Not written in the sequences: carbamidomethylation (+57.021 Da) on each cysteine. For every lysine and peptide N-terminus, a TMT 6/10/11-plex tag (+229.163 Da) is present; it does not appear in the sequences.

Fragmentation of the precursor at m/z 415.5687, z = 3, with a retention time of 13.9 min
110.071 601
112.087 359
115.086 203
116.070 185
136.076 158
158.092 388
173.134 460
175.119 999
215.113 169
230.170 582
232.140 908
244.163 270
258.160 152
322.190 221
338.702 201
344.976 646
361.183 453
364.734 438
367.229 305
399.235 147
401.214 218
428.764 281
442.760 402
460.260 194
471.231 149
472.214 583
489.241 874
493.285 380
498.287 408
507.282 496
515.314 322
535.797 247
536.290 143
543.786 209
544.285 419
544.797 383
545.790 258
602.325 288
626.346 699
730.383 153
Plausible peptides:
1) REQIQEGR [very high, 99%]
Modifications: only the fixed ones | Molecular formula: C48[13C]4H90N17[15N]O17 | Precursor error: +0.5 ppm | Share of listed intensity explained: 59% | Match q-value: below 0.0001 | Measured neutral mass: 1243.684 Da
Peak annotations: 112.09 is immonium R-NH3, 158.09 is y1-NH3, 175.12 is y1, 215.11 is y2-NH3, 230.17 is intact tag, 232.14 is y2, 258.16 is b2++, 322.19 is b3++, 361.18 is y3, 442.76 is b5++, 471.23 is y4-H2O, 472.21 is y4-NH3, 489.24 is y4, 498.29 is b2-NH3, 507.28 is b6++, 515.31 is b2, 535.80 is b7++, 602.33 is y5, 626.35 is b3-NH3, 730.38 is y6

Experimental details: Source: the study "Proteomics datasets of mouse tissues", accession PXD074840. Taxonomy: Mus musculus. The sample: strain: C57BL/6N; sex: male and female mixed in TMT set. The digesting enzyme was trypsin. Data were collected with HCD fragmentation on Orbitrap Exploris 240.